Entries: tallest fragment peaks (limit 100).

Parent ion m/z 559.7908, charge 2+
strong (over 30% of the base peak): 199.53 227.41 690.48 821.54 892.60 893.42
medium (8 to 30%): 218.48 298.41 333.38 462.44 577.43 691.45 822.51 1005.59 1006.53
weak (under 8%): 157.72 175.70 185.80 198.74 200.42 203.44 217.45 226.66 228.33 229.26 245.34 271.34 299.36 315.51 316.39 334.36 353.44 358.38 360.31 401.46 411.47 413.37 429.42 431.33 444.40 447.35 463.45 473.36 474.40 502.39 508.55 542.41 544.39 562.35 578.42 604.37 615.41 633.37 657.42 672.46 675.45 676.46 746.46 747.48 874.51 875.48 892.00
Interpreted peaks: 199.53 -> a2 | 218.48 -> y2 | 227.41 -> b2 | 298.41 -> b3 | 316.39 -> y3-NH3 | 333.38 -> y3 | 429.42 -> b4 | 444.40 -> y4-H2O | 462.44 -> y4 | 463.45 -> y4+i | 577.43 -> y5 | 578.42 -> y5+i | 690.48 -> y6 | 691.45 -> y6+i | 821.54 -> y7 | 822.51 -> y7+i | 874.51 -> y8-H2O | 892.60 -> y8 | 893.42 -> y8+i | 1005.59 -> y9 | 1006.53 -> y9+i
Potential peptides:
1. LLAMIDEDAK - confident, 99%
Modified residues: none | Precursor mass error: -1.7 ppm | Share of listed intensity explained: 83% | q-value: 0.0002 | Stretches of unproven order: A9-K10

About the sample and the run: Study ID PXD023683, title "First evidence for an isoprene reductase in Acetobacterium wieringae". Experimental condition: organism: enrichment culture (Acetobacterium wieringae and Comamonas sp.); material: cells; medium: H2/bicarbonate minimal medium; treatment: no isoprene; time: 10 days. Digestion protease: trypsin. Instrument: Orbitrap Fusion Lumos (fragmentation by HCD). Fragments were measured at unit resolution, so match them within 0.5 m/z.